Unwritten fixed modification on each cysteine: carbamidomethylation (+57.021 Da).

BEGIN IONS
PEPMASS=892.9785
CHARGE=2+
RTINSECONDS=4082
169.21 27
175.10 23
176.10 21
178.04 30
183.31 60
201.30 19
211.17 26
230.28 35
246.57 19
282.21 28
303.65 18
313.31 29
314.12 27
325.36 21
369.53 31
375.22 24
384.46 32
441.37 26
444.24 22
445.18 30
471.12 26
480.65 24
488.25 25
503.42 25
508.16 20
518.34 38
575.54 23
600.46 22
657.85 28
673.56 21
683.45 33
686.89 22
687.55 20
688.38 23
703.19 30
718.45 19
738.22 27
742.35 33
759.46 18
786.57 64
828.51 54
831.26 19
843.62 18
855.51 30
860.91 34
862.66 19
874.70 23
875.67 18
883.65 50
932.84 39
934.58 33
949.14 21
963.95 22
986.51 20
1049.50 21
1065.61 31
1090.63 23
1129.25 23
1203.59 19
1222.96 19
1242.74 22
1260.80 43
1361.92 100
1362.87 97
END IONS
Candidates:
1. VNPITGTGNATLSADVVR | 99%
Formula: C75H129N23O27
Calculated mass: 1783.9428 Da
Backbone bonds with an ion: 10 of 17
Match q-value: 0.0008
Measured neutral mass: 1783.942 Da
Residues the ladder does not order: V1-N2, G8-A10, L12-A14, D15-V17
Peak annotations: 175.10 -> y1; 488.25 -> y4; 759.46 -> y7; 860.91 -> y8; 1203.59 -> y12; 1260.80 -> y13; 1361.92 -> y14; 738.22 -> y15(2+); 786.57 -> y16(2+); 683.45 -> b7; 1242.74 -> y13-18; 843.62 -> y8-17 or y17(2+); 883.65 -> precursor-18(2+); 1362.87 -> y14 13C

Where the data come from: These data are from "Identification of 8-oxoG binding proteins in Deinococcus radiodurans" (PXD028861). Organism(s): Deinococcus radiodurans R1 = ATCC 13939 = DSM 20539. The study searches for proteins in Deinococcus radiodurans that preferentially bind RNA carrying the oxidative lesion 8-oxoG. Whole-cell lysates were pulled down with biotinylated RNA oligonucleotides carrying 8-oxoG or unmodified guanine, and the bound proteins were identified by LC-MS/MS and compared between the two baits. Sample details: strain: R1 (ATCC 13939); material: whole-cell lysate; genotype: wild type; treatment: 8-oxoG-modified RNA bait; medium: TGY; time: harvested at OD600 0.8; extract: RNA affinity pull-down eluate. Proteins were proteolysed with trypsin. How were the ions fragmented? By HCD. Fragment tolerance: 0.5 m/z.